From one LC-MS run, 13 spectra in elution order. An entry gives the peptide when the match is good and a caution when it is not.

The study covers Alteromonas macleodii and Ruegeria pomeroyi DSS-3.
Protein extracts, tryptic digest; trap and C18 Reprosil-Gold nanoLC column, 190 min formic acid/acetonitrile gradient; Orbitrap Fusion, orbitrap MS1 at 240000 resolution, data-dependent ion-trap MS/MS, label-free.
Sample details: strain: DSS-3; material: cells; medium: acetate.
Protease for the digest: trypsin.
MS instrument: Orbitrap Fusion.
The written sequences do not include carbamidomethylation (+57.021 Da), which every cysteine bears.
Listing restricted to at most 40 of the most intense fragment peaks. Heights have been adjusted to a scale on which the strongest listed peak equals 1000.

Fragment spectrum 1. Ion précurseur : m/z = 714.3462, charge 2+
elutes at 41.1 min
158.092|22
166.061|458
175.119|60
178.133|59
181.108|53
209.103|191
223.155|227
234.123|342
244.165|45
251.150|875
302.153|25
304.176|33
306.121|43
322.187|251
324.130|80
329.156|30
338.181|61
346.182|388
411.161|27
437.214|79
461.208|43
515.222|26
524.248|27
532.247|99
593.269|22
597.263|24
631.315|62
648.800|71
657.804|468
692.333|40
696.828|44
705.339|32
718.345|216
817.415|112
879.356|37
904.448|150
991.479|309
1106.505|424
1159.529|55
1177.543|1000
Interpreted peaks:
* 175.12 = y1 +R
* 346.18 = y3 +NG
* 461.21 = y4 +D
* 532.25 = y5 +A
* 631.32 = y6 +V
* 718.35 = y7 +S
* 817.42 = y8 +V
* 904.45 = y9 +S
* 991.48 = y10 +S
* 1106.51 = y11 +D
* 1177.54 = y12 +A
* 657.80 = y13(2+) +H
* 251.15 = b2 +IH
* 322.19 = b3 +A
* 437.21 = b4 +D
* 524.25 = b5 +S
* 158.09 = y1-NH3
* 329.16 = y3-NH3
* 515.22 = y5-NH3
* 1159.53 = y12-H2O
* 648.80 = y13-H2O(2+)
* 304.18 = b3-H2O
* 593.27 = b6-H2O
* 692.33 = b7-H2O
* 223.16 = a2
* 705.34 = p-H2O(2+)
* 181.11 = HA-CO internal
* 209.10 = HA internal
* 324.13 = HAD internal
* 411.16 = HADS internal
Peptide call: IHADSSVSVADNGR (99%)
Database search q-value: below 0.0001

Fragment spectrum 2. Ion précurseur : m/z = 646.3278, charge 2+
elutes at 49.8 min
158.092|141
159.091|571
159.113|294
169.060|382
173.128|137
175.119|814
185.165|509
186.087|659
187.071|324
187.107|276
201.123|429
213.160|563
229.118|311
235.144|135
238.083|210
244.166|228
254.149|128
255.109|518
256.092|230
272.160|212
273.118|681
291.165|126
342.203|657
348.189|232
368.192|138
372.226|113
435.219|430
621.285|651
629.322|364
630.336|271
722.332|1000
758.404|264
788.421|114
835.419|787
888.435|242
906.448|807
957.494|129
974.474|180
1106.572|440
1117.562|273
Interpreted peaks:
* 291.17 = y3 +SGK
* 348.19 = y4 +G
* 435.22 = y5 +S
* 621.29 = y7 +GE
* 722.33 = y8 +T
* 835.42 = y9 +L
* 906.45 = y10 +A
* 1106.57 = y12 +SL
* 186.09 = b2 +GQ
* 273.12 = b3 +S
* 187.11 = y2-NH3
* 888.44 = y10-H2O
* 169.06 = b2-NH3
* 255.11 = b3-H2O
* 256.09 = b3-NH3
* 368.19 = b4-H2O
* 158.09 = a2
* 173.13 = SL-CO internal
* 187.07 = GE internal
* 201.12 = SL internal
* 254.15 = SLA-H2O internal
* 272.16 = SLA internal
Peptide call: GQSLALTGESGSGK (99%)
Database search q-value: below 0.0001

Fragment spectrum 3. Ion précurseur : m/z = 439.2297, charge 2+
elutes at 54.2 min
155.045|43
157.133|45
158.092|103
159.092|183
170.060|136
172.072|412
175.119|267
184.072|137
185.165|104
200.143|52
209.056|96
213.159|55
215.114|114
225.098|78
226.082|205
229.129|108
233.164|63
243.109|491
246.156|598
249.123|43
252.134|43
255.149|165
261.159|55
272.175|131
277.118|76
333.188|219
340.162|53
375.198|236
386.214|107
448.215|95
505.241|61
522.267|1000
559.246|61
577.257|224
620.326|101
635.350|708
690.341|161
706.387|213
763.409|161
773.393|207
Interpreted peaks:
* 175.12 = y1 +R
* 246.16 = y2 +A
* 375.20 = y3 +E
* 522.27 = y4 +F
* 635.35 = y5 +I
* 706.39 = y6 +A
* 763.41 = y7 +G
* 172.07 = b2 +NG
* 243.11 = b3 +A
* 158.09 = y1-NH3
* 229.13 = y2-NH3
* 505.24 = y4-NH3
* 155.05 = b2-NH3
* 225.10 = b3-H2O
* 226.08 = b3-NH3
* 215.11 = a3
* 233.16 = IF-CO internal
* 249.12 = FE-CO internal
* 261.16 = IF internal
* 277.12 = FE internal
Peptide call: NGAIFEAR (99%)
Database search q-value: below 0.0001

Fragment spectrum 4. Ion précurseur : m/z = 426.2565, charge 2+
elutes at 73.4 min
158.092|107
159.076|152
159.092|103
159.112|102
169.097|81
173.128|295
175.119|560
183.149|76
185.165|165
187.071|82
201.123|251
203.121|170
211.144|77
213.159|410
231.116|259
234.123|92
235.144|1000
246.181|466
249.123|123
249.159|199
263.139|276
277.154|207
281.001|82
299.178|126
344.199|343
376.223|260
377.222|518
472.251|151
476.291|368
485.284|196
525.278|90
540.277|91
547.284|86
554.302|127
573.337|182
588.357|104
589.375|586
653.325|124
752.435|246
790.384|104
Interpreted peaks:
* 246.18 = y2 +VK
* 377.22 = y3 +M
* 476.29 = y4 +V
* 589.38 = y5 +I
* 752.44 = y6 +Y
* 263.14 = b2 +VY
* 376.22 = b3 +I
* 235.14 = a2
* 185.17 = IV-CO internal
* 203.12 = VM-CO internal
* 213.16 = IV internal
* 231.12 = VM internal
* 249.16 = YI-CO internal
* 277.15 = YI internal
* 344.20 = IVM internal
Peptide call: VYIVMVK (99%)
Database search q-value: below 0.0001

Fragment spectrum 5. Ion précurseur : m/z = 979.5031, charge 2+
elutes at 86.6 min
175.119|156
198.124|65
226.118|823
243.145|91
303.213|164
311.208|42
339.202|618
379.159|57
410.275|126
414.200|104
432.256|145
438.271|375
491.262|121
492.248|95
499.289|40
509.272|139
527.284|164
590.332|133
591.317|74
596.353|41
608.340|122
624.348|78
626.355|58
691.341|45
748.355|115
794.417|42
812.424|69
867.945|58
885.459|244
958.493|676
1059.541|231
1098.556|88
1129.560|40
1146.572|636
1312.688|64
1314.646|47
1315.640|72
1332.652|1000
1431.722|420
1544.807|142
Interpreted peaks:
* 175.12 = y1 +R
* 303.21 = y2 +K
* 432.26 = y3 +E
* 691.34 = y6 +SGD
* 748.36 = y7 +G
* 958.49 = y9 +PI
* 1059.54 = y10 +T
* 1146.57 = y11 +S
* 1332.65 = y12 +W
* 1431.72 = y13 +V
* 1544.81 = y14 +L
* 885.46 = y16(2+) +PQ
* 414.20 = b4
* 527.28 = b5 +L
* 626.36 = b6 +V
* 812.42 = b7 +W
* 1314.65 = y12-H2O
* 509.27 = b5-H2O
* 608.34 = b6-H2O
* 794.42 = b7-H2O
* 499.29 = a5
* 198.12 = PQ-CO internal
* 226.12 = PQ internal
* 339.20 = PQL internal
* 438.27 = PQLV internal
* 624.35 = PQLVW internal
* 1315.64 = y12-H2O M+1
Peptide call: STPQLVWSTPIGSGDEKR (99%)
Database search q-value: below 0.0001

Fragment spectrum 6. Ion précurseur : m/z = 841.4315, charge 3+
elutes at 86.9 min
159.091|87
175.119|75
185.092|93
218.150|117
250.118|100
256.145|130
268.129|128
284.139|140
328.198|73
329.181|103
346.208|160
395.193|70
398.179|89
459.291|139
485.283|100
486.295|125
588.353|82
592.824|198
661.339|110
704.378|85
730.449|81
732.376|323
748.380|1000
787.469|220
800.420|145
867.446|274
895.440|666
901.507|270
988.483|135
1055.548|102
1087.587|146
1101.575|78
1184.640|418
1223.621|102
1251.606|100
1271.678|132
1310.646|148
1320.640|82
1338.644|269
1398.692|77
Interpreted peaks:
* 218.15 = y2 +AK
* 346.21 = y3 +Q
* 459.29 = y4 +I
* 730.45 = y7 +GTI
* 787.47 = y8 +G
* 901.51 = y9 +N
* 1087.59 = y10 +W
* 1184.64 = y11 +P
* 592.82 = y11(2+)
* 1271.68 = y12 +S
* 661.34 = b6
* 732.38 = b7 +A
* 895.44 = b8 +Y
* 1251.61 = b12
* 1338.64 = b13 +S
* 328.20 = y3-H2O
* 329.18 = y3-NH3
* 1320.64 = b13-H2O
* 704.38 = a7
* 867.45 = a8
* 1223.62 = a12
* 1310.65 = a13
* 185.09 = PS internal
* 256.15 = PW-CO internal
* 284.14 = PW internal
* 398.18 = PWN internal
* 159.09 = W immonium
Peptide call: FRGTAQAYPSTASPWNGGTIIQAK (99%)
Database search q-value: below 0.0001

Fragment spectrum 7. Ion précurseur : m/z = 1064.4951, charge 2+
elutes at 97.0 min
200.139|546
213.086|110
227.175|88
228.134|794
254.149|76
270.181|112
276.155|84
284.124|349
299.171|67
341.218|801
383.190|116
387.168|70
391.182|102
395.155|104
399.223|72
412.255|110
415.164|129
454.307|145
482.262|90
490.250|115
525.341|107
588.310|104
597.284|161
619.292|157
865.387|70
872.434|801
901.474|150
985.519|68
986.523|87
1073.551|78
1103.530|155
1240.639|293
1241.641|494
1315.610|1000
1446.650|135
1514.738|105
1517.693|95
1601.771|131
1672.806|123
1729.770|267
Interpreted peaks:
* 588.31 = y5
* 901.47 = y8 +ALE
* 1103.53 = y10 +SD
* 1315.61 = y12 +PD
* 1446.65 = y13 +M
* 1517.69 = y14 +A
* 1729.77 = y16 +PD
* 865.39 = y16(2+)
* 270.18 = b3 +LGV
* 399.22 = b4 +E
* 284.12 = PDA internal
* 383.19 = GVEP internal
* 415.16 = PDAM internal
Peptide call: LGVEPDAMPDSDALEAEVNR (90%)
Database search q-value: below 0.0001
Likely co-fragmented peptide: NIIIASGSEPASLPGVEVDEK/2 at m/z 1063.05, with b2 228.13, y2 276.16, b3 341.22, y3 391.18, y4 490.25, b5 525.34, y5 619.29, y8 872.43, y9 985.52, y12 1240.64

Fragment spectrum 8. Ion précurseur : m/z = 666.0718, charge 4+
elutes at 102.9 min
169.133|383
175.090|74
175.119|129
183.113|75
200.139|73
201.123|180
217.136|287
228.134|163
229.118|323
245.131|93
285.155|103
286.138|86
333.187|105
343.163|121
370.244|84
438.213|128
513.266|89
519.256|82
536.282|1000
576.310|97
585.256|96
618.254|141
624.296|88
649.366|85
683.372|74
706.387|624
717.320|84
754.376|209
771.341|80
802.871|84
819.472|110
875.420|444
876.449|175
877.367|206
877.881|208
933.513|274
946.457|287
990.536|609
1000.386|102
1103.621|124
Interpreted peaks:
* 175.12 = y1 +R
* 333.19 = y3 +SA
* 576.31 = y5 +KD
* 875.42 = y8 +PSD
* 438.21 = y8(2+)
* 946.46 = y9 +A
* 624.30 = y12(2+) +DSV
* 802.87 = y15(2+) +DLE
* 618.25 = b7
* 717.32 = b8 +V
* 175.09 = a2
* 286.14 = ADV internal
* 343.16 = NLD internal
Peptide call: MAASAADVINLDLEDSVAPSDKDSAR (90%)
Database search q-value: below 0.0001

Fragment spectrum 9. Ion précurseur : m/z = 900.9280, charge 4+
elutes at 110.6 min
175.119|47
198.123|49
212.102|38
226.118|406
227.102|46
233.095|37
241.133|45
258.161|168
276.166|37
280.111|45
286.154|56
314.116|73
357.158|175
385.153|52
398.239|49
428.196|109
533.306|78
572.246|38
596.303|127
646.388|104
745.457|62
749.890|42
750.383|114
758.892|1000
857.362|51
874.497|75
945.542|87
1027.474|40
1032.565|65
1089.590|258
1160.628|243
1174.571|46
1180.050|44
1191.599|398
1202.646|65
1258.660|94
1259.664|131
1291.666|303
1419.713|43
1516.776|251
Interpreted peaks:
* 646.39 = y6
* 1191.60 = y11
* 596.30 = y11(2+)
* 1174.57 = y11-NH3
* 1419.71 = y13-H2O
* 314.12 = b3-H2O
* 385.15 = b4-H2O
* 233.10 = a2
Peptide call: EMAAQYGLAVADKPDSQDICFVPNGNYASVIEK (60%)
Likely co-fragmented peptide: WVPQMAGSAEVLSGITR/2 at m/z 901.47, with y1 175.12, y2 276.17, b2 286.15, y5 533.31, y7 745.46, y8 874.50, y9 945.54, y10 1032.57, y11 1089.59, y12 1160.63, y13 1291.67, y15 1516.78

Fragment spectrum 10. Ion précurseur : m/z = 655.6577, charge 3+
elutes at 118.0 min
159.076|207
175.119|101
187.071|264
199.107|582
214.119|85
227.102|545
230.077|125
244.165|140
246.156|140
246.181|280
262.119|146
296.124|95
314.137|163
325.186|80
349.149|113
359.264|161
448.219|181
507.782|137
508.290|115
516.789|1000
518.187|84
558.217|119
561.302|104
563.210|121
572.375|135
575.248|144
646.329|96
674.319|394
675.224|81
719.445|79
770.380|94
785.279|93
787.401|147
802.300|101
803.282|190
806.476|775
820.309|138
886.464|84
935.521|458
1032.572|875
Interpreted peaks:
* 246.18 = y2 +VK
* 359.26 = y3 +L
* 572.38 = y5 +NV
* 719.45 = y6 +F
* 806.48 = y7 +S
* 935.52 = y8 +E
* 1032.57 = y9 +P
* 516.79 = y9(2+)
* 187.07 = b2 +GE
* 563.21 = b5 +DNF
* 820.31 = b8 +EAG
* 507.78 = y9-H2O(2+)
* 675.22 = b6-NH3
* 802.30 = b8-H2O
* 803.28 = b8-NH3
* 159.08 = a2
* 199.11 = PE-CO internal
* 214.12 = NV internal
* 227.10 = PE internal
* 230.08 = DN internal
* 262.12 = NF internal
* 296.12 = PES-H2O internal
* 314.14 = PES internal
* 349.15 = SFN internal
* 448.22 = SFNV internal
* 575.25 = PESFN internal
Peptide call: GEDNFEAGIPESFNVLVK (99%)
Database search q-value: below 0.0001

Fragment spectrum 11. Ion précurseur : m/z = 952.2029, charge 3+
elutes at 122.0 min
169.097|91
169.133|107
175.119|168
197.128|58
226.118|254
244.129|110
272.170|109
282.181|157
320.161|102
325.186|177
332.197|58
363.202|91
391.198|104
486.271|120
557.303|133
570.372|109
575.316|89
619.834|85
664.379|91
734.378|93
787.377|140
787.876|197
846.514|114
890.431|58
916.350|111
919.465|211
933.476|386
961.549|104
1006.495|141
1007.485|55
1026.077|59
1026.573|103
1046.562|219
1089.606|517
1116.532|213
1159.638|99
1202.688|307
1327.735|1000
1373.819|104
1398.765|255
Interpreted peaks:
* 175.12 = y1 +R
* 272.17 = y2 +P
* 570.37 = y5 +GLK
* 846.51 = y7 +YL
* 961.55 = y8 +D
* 1089.61 = y10 +GA
* 1202.69 = y11 +L
* 1026.08 = y21(2+)
* 226.12 = b3 +GAP
* 325.19 = b4 +V
* 282.18 = PAI internal
* 1026.57 = y21(2+) M+1
Peptide call: GAPVQTIHPGPAIGSVAVLGADYLGLKPR (90%)
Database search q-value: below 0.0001
Likely co-fragmented peptide: ATAFLAPALIGAATAATGSAR/2 at m/z 951.52, with b3 244.13, b4 391.20, b6 575.32, y8 734.38, y11 933.48, y12 1046.56, y13 1159.64, y15 1327.74, y16 1398.77

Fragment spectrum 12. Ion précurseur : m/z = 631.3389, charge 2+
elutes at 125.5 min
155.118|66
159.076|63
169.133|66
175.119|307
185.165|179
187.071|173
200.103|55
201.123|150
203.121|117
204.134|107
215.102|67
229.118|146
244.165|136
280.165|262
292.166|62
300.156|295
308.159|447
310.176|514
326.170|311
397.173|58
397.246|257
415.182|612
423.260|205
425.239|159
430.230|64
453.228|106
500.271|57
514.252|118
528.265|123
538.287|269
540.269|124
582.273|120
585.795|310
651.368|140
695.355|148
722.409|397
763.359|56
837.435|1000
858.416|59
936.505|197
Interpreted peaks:
* 310.18 = y2 +YK
* 423.26 = y3 +I
* 538.29 = y4 +D
* 651.37 = y5 +L
* 722.41 = y6 +A
* 837.44 = y7 +D
* 936.51 = y8 +V
* 326.17 = b3 +(-17.03)-QTL
* 425.24 = b4 +V
* 540.27 = b5 +D
* 292.17 = y2-H2O
* 308.16 = b3-H2O
* 397.25 = a4
* 159.08 = DA-CO internal
* 187.07 = DA internal
* 201.12 = LD-CO internal
* 215.10 = VD internal
* 229.12 = LD internal
* 300.16 = DAL internal
* 415.18 = DALD internal
Peptide call: (-17.03)-QTLVDALDIYK (99%)
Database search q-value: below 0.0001

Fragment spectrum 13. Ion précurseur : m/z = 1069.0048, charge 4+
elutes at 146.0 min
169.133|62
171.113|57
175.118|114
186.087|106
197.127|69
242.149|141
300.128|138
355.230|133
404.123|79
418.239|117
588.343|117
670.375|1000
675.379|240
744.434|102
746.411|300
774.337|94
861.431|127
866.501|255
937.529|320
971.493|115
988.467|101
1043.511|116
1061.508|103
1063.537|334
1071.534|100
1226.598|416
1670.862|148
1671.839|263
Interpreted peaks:
* 175.12 = y1 +R
* 418.24 = y4 +AAT
* 588.34 = y6 +GL
* 675.38 = y7 +S
* 746.41 = y8 +A
* 861.43 = y9 +D
* 1063.54 = y11 +TT
* 1226.60 = y12 +Y
* 186.09 = b2 +AN
* 300.13 = b3 +N
* 988.47 = b9
* 774.34 = b7-H2O
* 169.13 = PV-CO internal
* 171.11 = GL internal
* 197.13 = PV internal
* 242.15 = LAG internal
* 404.12 = GACD internal
Peptide call: ANNISYEPVPIETNAEAQQQYLAGACDVYTTDASGLAATR (90%)
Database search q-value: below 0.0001